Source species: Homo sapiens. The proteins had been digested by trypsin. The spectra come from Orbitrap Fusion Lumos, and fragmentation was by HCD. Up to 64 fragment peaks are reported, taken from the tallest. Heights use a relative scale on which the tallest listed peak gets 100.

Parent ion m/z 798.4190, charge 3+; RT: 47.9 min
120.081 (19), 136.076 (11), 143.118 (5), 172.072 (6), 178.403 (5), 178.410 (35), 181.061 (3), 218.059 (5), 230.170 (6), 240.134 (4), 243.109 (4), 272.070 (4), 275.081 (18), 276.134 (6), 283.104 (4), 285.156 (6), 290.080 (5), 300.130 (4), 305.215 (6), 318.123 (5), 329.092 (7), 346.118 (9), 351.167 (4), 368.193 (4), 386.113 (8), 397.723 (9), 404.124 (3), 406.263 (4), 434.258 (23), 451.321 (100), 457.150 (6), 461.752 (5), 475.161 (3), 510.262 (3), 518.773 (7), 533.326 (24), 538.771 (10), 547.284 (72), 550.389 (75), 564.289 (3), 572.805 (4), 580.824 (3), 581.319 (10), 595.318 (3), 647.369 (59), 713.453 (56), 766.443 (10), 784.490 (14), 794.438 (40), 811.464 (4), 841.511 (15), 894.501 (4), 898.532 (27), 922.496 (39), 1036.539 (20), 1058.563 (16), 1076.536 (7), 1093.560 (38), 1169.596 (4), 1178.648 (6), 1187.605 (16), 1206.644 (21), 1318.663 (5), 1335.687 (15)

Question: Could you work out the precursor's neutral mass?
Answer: That works out to 2392.235 Da: (m/z − 1.00728) × 3.

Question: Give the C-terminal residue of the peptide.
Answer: Lysine (K).

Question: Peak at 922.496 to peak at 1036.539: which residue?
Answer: Delta = 114.043; match: asparagine (N) (residue mass 114.043).

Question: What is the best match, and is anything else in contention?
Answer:
  [+304.2071]-EVNFQNGIEC[+57.0215]GGAYVK[+304.2071]	99%

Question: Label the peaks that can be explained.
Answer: 451.321 -> y1; 550.389 -> y2; 647.369 -> b3; 713.453 -> y3; 794.438 -> b4; 922.496 -> b5; 1093.560 -> b7; 898.532 -> y6; 533.326 -> b2; 434.258 -> b1; 1206.644 -> b8; 1036.539 -> b6; 120.081 -> immonium F; 275.081 -> internal C[+57.0215]GG; 1187.605 -> y8; 1058.563 -> y7; 1335.687 -> b9; 841.511 -> y5; 784.490 -> y4; 136.076 -> immonium Y; 766.443 -> a4; 346.118 -> internal C[+57.0215]GGA; 1076.536 -> b7-NH3; 1178.648 -> a8; 172.072 -> internal NG; 305.215 -> intact tag; 276.134 -> internal FQ; 285.156 -> internal NGI; 218.059 -> internal C[+57.0215]G; 1318.663 -> b9-NH3; 290.080 -> internal EC[+57.0215]; 894.501 -> a5; 1169.596 -> y8-H2O; 272.070 -> internal EC[+57.0215]-H2O; 406.263 -> a1; 300.130 -> internal QNG; 243.109 -> internal QN; 404.124 -> internal EC[+57.0215]GG

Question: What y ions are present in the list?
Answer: y1, y2, y3, y4, y5, y6, y7 and y8.

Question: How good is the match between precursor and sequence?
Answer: Computed m/z 798.4187, giving +0.4 ppm error.

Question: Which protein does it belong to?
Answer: Calnexin (CANX, P27824), residues 151 to 166.

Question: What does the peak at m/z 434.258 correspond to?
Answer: m/z 434.258, ion b1, the first residue (E), charge 1+.